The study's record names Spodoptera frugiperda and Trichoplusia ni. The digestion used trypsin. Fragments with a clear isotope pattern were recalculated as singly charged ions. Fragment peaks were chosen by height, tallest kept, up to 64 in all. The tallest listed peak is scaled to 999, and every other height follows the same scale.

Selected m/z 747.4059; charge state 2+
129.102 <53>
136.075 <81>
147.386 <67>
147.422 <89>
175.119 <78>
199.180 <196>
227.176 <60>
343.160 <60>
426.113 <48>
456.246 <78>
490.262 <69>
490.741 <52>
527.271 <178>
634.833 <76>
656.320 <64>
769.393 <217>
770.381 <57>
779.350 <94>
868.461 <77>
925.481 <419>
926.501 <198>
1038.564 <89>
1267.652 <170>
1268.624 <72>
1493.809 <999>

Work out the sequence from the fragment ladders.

Since the precursor at m/z 747.4059 has charge 2+, its neutral mass is 1492.797 Da.

y ions in order from the C-terminus, measured from water plus a proton (19.018):
y1 175.119: +156.101 = R
y(n) 527.271: +352.152 = a gap, left open
y(n) 656.320: +129.049 = E
y(n) 769.393: +113.073 = L/I
y(n) 868.461: +99.068 = V
y(n) 925.481: +57.020 = G
y(n) 1038.564: +113.083 = L/I
y(n) 1267.652: +229.088 = possibly D + N, or Q + T (order not shown)
Difference between MH+ and the last y ion: 226.15 = a mass that would fit L/I + L/I

Take a proton (1.007) as the start and read the b series from the N-terminus:
b2 227.176: +226.169 = a mass that would fit L/I + L/I
b4 456.246: +229.070 = possibly D + N (order not shown)

These singly charged ions give only part of the sequence: [gap 226.169][gap 229.070]LGVLE[gap 352.152]R. L = Leu or Ile.

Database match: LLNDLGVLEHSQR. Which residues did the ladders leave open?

226.169 Da is LL, whose residues add up to 226.168.
229.070 Da is ND, whose residues add up to 229.070.
352.152 Da is HSQ, whose residues add up to 352.150.
Its calculated mass is 1492.800 Da, and the precursor gives 1492.797.

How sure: 99%
Assigned peaks: 1493.809 is precursor | 925.481 is y8 | 769.393 is y6 | 199.180 is a2 | 527.271 is y4 | 1267.652 is y11 | 1038.564 is y9 | 456.246 is b4 | 175.119 is y1 | 868.461 is y7 | 656.320 is y5 | 227.176 is b2 | 343.160 is int. LND